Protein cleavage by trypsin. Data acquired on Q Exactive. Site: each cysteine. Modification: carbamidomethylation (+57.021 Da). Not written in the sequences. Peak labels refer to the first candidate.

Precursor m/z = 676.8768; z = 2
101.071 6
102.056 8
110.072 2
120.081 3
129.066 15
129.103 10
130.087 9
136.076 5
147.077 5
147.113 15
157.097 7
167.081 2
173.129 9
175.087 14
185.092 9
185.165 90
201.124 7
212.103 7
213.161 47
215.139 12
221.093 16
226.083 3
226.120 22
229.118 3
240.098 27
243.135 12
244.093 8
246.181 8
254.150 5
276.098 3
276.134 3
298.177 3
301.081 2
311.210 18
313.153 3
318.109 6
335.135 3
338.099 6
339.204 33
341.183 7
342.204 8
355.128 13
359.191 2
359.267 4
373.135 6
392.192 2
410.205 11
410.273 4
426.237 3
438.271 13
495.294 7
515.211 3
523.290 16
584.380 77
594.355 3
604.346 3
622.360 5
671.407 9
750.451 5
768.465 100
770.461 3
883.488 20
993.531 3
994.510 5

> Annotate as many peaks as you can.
{"147.113": "y1", "246.181": "y2", "359.267": "y3", "584.380": "y6", "671.407": "y7", "768.465": "y8", "883.488": "y9", "213.161": "b2", "342.204": "b3", "129.103": "y1-H2O", "130.087": "y1-NH3", "750.451": "y8-H2O", "993.531": "y10-H2O", "994.510": "y10-NH3", "185.165": "a2", "129.066": "internal GA", "157.097": "internal PS-CO", "167.081": "internal PS-H2O", "185.092": "internal PS", "215.139": "internal LE-CO", "226.120": "internal PGA", "243.135": "internal LE", "244.093": "internal QD", "313.153": "internal SPGA", "339.204": "internal PGAI", "355.128": "internal EQD-H2O", "373.135": "internal EQD", "410.205": "internal PSPGA", "438.271": "internal PGAIV", "523.290": "internal PSPGAI", "101.071": "immonium Q", "102.056": "immonium E"}

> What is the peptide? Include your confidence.
VLEQDPSPGAIVK
Conf.: 99%
Close rivals: none found

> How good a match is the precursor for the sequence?
Compared with the calculated m/z (676.8746), the error amounts to +3.2 ppm.

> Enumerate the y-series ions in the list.
y1, y2, y3, y6, y7, y8 and y9.

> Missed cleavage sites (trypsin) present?
None present.

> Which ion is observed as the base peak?
Ion y8 is the peak at m/z 768.465: the last 8 residues (PSPGAIVK), charge 1+.